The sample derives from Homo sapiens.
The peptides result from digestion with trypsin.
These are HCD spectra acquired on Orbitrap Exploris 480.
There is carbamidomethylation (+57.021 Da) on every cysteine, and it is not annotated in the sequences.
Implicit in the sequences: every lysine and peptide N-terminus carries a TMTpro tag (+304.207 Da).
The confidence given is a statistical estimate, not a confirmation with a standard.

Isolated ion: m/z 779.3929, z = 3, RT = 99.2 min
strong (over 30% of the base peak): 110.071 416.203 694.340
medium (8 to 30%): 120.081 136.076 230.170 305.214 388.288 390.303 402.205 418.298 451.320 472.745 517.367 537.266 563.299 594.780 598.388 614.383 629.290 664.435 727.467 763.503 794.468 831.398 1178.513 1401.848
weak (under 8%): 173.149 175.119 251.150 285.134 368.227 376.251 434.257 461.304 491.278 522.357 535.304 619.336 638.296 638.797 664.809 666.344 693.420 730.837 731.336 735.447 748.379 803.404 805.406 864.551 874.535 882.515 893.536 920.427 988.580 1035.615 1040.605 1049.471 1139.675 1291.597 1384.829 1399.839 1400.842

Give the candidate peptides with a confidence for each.
ADQEGDEELYFHFK - high, 99%

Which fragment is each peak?
110.07,immonium H
451.32,y1
305.21,tag ion
598.39,y2
120.08,immonium F
136.08,immonium Y
1178.51,b8
920.43,b6
735.45,y3
491.28,b2
748.38,b4
619.34,b3
1049.47,b7
368.23,y3^2
1291.60,b9
376.25,b1
882.52,y4
805.41,b5